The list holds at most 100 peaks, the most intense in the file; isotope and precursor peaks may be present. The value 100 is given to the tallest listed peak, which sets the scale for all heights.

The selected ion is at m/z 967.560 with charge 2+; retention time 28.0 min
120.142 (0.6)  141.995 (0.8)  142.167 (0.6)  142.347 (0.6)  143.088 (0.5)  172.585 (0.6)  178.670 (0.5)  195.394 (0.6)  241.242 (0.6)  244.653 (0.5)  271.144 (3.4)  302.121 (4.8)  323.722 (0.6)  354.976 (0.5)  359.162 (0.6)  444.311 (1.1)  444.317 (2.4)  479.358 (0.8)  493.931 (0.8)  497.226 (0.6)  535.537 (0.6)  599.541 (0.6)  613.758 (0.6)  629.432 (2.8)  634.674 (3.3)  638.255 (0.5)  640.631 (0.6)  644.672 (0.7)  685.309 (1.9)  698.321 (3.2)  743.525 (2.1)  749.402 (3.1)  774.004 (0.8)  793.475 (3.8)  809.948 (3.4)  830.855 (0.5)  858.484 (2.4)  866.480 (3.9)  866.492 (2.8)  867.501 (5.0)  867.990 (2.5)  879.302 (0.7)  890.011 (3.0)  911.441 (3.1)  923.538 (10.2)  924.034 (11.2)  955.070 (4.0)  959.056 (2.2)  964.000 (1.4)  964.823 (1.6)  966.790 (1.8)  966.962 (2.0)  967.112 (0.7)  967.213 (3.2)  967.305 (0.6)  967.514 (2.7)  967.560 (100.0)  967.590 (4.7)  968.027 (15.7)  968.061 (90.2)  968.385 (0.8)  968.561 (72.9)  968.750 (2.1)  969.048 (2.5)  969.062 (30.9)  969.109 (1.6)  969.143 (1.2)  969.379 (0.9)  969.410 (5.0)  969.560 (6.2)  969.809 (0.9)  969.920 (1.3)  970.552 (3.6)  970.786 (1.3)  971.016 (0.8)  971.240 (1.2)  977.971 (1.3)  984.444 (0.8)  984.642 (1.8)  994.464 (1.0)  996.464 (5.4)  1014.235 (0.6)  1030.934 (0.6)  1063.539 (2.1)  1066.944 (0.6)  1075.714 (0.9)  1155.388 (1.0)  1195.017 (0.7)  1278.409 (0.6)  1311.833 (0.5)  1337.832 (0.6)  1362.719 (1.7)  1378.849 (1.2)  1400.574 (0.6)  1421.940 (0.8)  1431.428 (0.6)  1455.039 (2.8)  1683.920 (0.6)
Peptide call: GVNADVEKHLELGKKLLA
Confidence in the match: almost certain, 99%
Explained intensity: 66%; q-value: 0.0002; From protein: DnaJ homolog subfamily C member 3 (Dnajc3, Q91YW3); Position in protein: 32-49; Protein's organism: Mus musculus
Fragment annotation: 444.317 (y4) | 629.432 (y6) | 984.642 (y9) | 1378.849 (y12) | 271.144 (b3) | 685.309 (b7) | 1063.539 (b10) | 1362.719 (b13) | 809.948 (b15(2+)) | 866.492 (b16(2+)) | 959.056 (precursor-NH3(2+)) | 967.560 (precursor(2+)) | 968.061 (precursor(2+)+i) | 968.561 (precursor(2+)+2i) | 969.062 (precursor(2+)+3i)

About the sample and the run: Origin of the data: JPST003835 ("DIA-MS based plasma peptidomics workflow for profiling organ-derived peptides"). The sample was prepared from Mus musculus. Sample conditions: material: liver; extract: endogenous peptide extract. Protease: none. Spectra were acquired on timsTOF HT.